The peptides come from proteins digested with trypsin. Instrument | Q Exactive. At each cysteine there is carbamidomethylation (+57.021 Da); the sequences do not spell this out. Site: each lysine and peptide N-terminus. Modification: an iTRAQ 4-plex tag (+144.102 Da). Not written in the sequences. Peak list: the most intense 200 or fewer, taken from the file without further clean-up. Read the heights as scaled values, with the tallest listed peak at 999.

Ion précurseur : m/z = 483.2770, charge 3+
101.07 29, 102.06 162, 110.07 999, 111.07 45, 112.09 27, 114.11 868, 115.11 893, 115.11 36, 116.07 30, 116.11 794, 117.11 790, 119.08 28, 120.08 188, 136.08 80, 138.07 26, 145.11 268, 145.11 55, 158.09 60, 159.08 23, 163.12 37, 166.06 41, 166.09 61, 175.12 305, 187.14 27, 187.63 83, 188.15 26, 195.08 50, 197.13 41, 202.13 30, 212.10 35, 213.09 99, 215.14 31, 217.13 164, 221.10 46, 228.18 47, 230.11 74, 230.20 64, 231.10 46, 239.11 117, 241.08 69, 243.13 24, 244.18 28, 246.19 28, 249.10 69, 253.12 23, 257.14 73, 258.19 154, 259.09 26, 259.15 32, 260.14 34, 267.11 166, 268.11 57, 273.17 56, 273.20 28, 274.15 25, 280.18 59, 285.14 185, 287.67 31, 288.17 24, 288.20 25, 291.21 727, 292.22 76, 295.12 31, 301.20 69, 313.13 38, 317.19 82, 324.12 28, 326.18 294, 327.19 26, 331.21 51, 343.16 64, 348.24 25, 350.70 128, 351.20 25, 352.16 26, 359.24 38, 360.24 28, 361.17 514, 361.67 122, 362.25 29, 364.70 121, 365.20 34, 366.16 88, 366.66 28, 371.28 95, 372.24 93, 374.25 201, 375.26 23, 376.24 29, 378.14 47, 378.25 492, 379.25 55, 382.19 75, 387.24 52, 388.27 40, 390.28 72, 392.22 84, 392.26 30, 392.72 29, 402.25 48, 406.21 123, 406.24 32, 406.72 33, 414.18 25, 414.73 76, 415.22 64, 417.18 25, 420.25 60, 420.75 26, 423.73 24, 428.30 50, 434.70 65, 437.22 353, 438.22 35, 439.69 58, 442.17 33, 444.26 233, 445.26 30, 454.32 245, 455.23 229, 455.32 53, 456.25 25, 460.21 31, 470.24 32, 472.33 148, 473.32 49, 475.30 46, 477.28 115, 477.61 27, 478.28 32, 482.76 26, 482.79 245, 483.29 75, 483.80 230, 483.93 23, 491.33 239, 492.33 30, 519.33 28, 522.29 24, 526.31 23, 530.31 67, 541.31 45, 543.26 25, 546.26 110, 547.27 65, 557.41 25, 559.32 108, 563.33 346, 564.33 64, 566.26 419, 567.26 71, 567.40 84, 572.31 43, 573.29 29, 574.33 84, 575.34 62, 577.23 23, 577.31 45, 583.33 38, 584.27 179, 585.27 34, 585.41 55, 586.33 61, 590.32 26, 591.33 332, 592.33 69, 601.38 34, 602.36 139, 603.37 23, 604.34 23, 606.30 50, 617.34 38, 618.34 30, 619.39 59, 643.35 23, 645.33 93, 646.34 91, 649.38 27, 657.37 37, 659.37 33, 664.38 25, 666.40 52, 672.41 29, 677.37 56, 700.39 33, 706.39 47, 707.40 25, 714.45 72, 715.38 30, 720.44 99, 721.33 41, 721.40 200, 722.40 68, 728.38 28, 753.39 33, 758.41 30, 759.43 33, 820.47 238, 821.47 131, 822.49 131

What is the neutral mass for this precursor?
Result 1446.809 Da; calc: (m/z − 1.00728) × 3.

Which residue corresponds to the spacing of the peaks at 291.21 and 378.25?
Gap: 87.04 | Match: serine (S) | Residue mass: 87.03

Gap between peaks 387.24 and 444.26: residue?
The match is glycine (G): gap 57.02, residue mass 57.02.

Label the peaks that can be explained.
291.21,y1
378.25,y2
491.33,y3
619.39,y4
720.44,y5
258.19,b1
387.24,b2
444.26,b3
591.33,b4
728.38,b5
364.70,b5^2+
415.22,b6^2+
273.20,y1-H2O
360.24,y2-H2O
473.32,y3-H2O
601.38,y4-H2O
602.36,y4-NH3
420.25,y6-H2O^2+
522.29,y8-H2O^2+
406.21,b6-H2O^2+
470.24,b7-H2O^2+
230.20,a1
359.24,a2
563.33,a4
700.39,a5
477.28,p-H2O^3+
477.61,p-NH3^3+
101.07,Imm-Q
102.06,Imm-E
110.07,Imm-H
120.08,Imm-F
145.11,tag ion
114.11,tag reporter
115.11,tag reporter
115.11,tag reporter
116.11,tag reporter
117.11,tag reporter
111.07,Imm-H isotope
292.22,y1 isotope
365.20,b5^2+ isotope
379.25,y2 isotope
406.72,b6-H2O^2+ isotope
420.75,y6-H2O^2+ isotope
445.26,b3 isotope
492.33,y3 isotope
564.33,a4 isotope
592.33,b4 isotope
603.37,y4-NH3 isotope

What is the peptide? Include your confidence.
LEGFHTQISK, 99%

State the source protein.
Proteasome activator complex subunit 1 (Psme1, P97371), residues 167 to 176.

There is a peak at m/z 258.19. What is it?
Peak at m/z 258.19, assigned b1: the first residue (L), charge 1+.

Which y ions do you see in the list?
y1, y2, y3, y4 and y5.